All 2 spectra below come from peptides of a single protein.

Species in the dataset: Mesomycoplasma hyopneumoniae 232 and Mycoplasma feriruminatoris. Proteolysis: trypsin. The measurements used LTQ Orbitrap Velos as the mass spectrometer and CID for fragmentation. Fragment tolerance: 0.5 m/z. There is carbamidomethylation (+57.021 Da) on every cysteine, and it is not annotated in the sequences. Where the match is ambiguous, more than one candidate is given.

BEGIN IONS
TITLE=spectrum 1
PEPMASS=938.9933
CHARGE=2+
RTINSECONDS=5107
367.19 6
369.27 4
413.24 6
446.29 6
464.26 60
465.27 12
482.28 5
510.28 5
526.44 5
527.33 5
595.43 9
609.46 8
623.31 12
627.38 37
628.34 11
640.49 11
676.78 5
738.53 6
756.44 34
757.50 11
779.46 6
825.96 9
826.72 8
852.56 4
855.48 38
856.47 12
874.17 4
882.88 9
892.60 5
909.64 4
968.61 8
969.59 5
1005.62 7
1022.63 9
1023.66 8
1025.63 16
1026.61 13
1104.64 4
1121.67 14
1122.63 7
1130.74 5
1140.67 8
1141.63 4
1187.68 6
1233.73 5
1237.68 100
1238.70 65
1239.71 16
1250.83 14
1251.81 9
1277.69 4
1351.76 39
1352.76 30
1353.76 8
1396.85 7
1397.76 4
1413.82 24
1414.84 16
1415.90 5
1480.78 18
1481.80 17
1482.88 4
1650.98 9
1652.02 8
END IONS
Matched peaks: {"y3": 367.19, "a4": 369.27, "y4-H2O": 446.29, "y4": 464.26, "y4 M+1": 465.27, "b5": 526.44, "y5-H2O": 609.46, "b6-NH3": 623.31, "y5": 627.38, "y5 M+1": 628.34, "b6": 640.49, "y6-H2O": 738.53, "y6": 756.44, "y6 M+1": 757.50, "y15++": 825.96, "b8": 852.56, "y7": 855.48, "y7 M+1": 856.47, "b9-NH3": 892.60, "b9": 909.64, "y8": 968.61, "y8 M+1": 969.59, "b10-NH3": 1005.62, "b10": 1022.63, "y9": 1025.63, "y9 M+1": 1026.61, "b11-NH3": 1104.64, "b11": 1121.67, "y10": 1140.67, "y10 M+1": 1141.63, "b12-NH3": 1233.73, "y11": 1237.68, "y11 M+1": 1238.70, "b12": 1250.83, "b12 M+1": 1251.81, "y12": 1351.76, "y12 M+1": 1352.76, "b13-NH3": 1396.85, "b13-NH3 M+1": 1397.76, "b13": 1413.82, "b13 M+1": 1414.84, "y13": 1480.78, "y13 M+1": 1481.80, "y15": 1650.98, "y15 M+1": 1652.02}
Likeliest peptide: IIGLENPDGLVEYPYGK
Posterior probability: 99%

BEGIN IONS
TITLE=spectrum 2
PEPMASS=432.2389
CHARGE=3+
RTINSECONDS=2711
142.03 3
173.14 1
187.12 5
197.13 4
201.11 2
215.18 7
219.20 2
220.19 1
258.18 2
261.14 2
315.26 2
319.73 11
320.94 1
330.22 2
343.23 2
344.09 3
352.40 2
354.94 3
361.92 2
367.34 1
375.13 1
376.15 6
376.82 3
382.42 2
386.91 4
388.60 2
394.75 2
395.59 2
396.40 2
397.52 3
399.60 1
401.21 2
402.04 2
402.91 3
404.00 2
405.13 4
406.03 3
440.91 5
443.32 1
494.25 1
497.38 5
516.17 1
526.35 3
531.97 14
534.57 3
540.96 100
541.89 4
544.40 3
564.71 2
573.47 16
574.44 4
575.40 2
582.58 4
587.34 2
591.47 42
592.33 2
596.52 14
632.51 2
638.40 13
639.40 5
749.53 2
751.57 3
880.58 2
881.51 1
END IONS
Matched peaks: {"a2": 187.12, "b2-H2O": 197.13, "b2": 215.18, "y5++": 319.73, "y7++": 440.91, "y8++": 497.38, "b5-H2O": 526.35, "y9-H2O++": 531.97, "y9++": 540.96, "b5": 544.40, "y10++": 591.47, "y5": 638.40, "y6": 751.57}
Likeliest peptide: ITSIEIPEHQK
Posterior probability: 99%

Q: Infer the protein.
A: DUF31 domain-containing protein (mhp630, Q5ZZS7, Mesomycoplasma hyopneumoniae).

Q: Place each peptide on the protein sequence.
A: IIGLENPDGLVEYPYGK (146-162), ITSIEIPEHQK (205-215).

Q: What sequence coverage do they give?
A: The protein has 742 residues and they cover 28 of them (4%).